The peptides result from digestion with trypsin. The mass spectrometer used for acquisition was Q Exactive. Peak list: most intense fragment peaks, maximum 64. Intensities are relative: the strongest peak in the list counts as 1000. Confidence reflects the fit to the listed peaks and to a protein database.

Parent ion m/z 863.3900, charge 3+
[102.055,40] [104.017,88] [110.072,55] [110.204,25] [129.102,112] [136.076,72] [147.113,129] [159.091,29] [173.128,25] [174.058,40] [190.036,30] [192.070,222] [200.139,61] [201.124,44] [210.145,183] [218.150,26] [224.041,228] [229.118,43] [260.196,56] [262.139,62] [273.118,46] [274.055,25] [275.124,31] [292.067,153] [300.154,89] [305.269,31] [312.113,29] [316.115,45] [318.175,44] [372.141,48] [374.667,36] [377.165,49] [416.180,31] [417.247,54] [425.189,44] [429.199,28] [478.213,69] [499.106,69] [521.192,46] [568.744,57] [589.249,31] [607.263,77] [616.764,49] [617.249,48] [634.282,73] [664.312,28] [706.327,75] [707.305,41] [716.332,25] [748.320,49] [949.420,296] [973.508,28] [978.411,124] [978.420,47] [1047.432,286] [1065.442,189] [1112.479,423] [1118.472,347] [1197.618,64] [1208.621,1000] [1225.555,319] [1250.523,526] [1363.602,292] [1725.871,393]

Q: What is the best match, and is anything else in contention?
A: HDHMINTESANIIYNEVETDDK (99%)

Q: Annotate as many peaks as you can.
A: 147.113: y1 +K, 262.139: y2 +D, 377.165: y3 +D, 478.213: y4 +T, 607.263: y5 +E, 706.327: y6 +V, 949.420: y8 +NE, 1112.479: y9 +Y, 1225.555: y10 +I, 521.192: b4, 634.282: b5 +I, 748.320: b6 +N, 374.667: b6 2+, 425.189: b7 2+ +T, 978.411: b8 +E, 1065.442: b9 +S, 568.744: b10 2+ +A, 1250.523: b11 +N, 1363.602: b12 +I, 129.102: y1-H2O, 589.249: y5-H2O, 372.141: b3-H2O, 416.180: b7-H2O 2+, 1047.432: b9-H2O, 1118.472: b10-H2O, 616.764: b11-H2O 2+, 617.249: b11-NH3 2+, 201.124: int EV-CO, 229.118: int EV, 273.118: int SAN, 102.055: immonium E, 110.072: immonium H, 136.076: immonium Y

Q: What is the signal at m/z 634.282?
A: m/z 634.282 is b5: the first 5 residues (HDHMI), charge 1+.